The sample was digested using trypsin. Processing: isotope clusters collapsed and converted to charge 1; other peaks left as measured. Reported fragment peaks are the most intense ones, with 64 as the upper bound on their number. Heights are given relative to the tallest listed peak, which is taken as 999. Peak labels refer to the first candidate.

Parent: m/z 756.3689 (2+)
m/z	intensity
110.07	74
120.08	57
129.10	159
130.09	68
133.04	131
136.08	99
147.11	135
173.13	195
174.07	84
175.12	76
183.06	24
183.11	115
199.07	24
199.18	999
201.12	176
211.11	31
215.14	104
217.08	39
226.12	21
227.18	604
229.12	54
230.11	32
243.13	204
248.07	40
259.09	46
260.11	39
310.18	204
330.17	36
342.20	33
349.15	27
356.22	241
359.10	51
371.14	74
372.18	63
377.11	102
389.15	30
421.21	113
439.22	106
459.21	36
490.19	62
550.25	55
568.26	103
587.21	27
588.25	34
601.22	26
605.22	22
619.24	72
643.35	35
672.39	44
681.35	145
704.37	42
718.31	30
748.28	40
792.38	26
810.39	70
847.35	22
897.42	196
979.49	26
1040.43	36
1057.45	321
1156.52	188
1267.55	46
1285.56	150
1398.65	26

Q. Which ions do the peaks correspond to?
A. y1 +K at 147.11, y2 +Y at 310.18, y3 +E at 439.22, y4 +E at 568.26, y5 +L at 681.35, y6 +E at 810.39, y7 +S at 897.42, y8 +C[+57.0215] at 1057.45, y9 +V at 1156.52, y10 +E at 1285.56, y11 +L at 1398.65, b2 +LL at 227.18, b3 +E at 356.22, y1-H2O at 129.10, y1-NH3 at 130.09, y3-H2O at 421.21, y4-H2O at 550.25, y6-H2O at 792.38, y8-NH3 at 1040.43, y10-H2O at 1267.55, a2 at 199.18, int(SE-H2O) at 199.07, int(EV-CO) at 201.12, int(EV-H2O) at 211.11, int(LE-CO) at 215.14, int(SE) at 217.08, int(EV) at 229.12, int(LE) at 243.13, int(C[+57.0215]S) at 248.07, int(EE) at 259.09, int(VC[+57.0215]) at 260.11, int(SEL) at 330.17, int(LEV) at 342.20, int(C[+57.0215]SE-H2O) at 359.10, int(EVC[+57.0215]-H2O) at 371.14, int(ELE) at 372.18, int(C[+57.0215]SE) at 377.11, int(EVC[+57.0215]) at 389.15, int(SELE) at 459.21, int(C[+57.0215]SEL) at 490.19, imm(C(cam)) at 133.04, imm(Y) at 136.08

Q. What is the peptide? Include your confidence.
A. LLEVC[+57.0215]SELEEYK
Reliability: very strong, 99%
Could also be: none

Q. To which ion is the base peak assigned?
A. m/z: 199.18 | Ion: a2 | Description: the first 2 residues (LL), charge 1+, minus CO

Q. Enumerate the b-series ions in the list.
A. b2 and b3.